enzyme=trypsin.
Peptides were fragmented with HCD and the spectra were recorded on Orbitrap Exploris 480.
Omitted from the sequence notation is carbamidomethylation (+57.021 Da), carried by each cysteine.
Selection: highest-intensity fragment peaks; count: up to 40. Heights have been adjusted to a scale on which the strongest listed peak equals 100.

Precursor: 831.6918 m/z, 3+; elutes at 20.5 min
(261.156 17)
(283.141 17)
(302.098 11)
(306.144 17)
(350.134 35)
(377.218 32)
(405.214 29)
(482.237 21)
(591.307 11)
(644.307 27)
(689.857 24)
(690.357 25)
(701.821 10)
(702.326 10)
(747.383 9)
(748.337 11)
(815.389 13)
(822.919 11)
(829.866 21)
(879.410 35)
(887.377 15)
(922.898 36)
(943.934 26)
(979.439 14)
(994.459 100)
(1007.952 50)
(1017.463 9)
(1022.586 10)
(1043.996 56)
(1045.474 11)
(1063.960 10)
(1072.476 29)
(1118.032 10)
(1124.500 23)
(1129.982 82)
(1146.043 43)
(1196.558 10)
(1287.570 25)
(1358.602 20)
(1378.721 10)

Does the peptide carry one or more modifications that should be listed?
Nope.

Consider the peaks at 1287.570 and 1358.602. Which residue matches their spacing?
The interval measures 71.032 and matches alanine (A), residue mass 71.037.

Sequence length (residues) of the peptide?
23 residues long.

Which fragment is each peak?
1129.982 → y21++
1007.952 → y19++
922.898 → y17++
879.410 → y8
350.134 → b3
1072.476 → y20++
1287.570 → y12
1124.500 → y11
829.866 → y15++
1358.602 → y13
261.156 → y3
887.377 → y16++
979.439 → y18++
591.307 → y6
748.337 → y14++
302.098 → int DEG
1063.960 → y20-NH3++

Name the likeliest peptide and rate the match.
{"SFDEGLADYHAYGSTCQTTQGGK": "99%"}